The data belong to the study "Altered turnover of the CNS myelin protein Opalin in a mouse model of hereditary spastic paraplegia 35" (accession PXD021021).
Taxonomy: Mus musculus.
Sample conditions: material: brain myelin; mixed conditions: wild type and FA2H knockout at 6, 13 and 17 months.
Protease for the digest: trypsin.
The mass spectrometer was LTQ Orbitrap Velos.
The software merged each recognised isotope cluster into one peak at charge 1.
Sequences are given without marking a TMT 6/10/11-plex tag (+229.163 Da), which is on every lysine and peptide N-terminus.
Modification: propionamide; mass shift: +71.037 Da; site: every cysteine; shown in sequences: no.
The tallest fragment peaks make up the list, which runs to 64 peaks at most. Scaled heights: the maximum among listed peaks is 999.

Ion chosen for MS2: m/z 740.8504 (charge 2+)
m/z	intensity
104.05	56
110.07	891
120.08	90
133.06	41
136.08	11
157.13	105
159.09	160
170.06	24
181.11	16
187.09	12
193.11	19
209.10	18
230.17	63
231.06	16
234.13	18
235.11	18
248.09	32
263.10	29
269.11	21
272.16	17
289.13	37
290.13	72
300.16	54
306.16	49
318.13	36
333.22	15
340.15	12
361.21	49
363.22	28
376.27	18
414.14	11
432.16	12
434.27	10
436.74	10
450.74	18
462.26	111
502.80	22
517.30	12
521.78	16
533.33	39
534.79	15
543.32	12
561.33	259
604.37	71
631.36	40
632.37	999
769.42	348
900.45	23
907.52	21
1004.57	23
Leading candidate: MTVAHMWFDN 99%
Modified residues: only the fixed ones
Molecular formula: C64[13C]4H98N15[15N]O17S2
Monoisotopic mass: 1479.6842 Da
Share of listed intensity explained: 86%
Bonds covered: 8 of 9
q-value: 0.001
Cleavage: one end was not made by the enzyme
Residues the ladder does not order: W7-F8
Assigned peaks:
ion	m/z
y1	133.06
y2	248.09
b1	361.21
b2	462.26
b3	561.33
b4	632.37
b5	769.42
b6 2+	450.74
y2-NH3	231.06
b3-H2O	543.32
a1	333.22
a2	434.27
a3	533.33
a4	604.37
internal-AH-CO	181.11
internal-AH	209.10
internal-FD-CO	235.11
internal-FD	263.10
internal-HM	269.11
internal-TVA	272.16
internal-MW-CO	290.13
internal-MW	318.13
internal-AHM	340.15
immonium M	104.05
immonium H	110.07
immonium F	120.08
immonium W	159.09
intact tag	230.17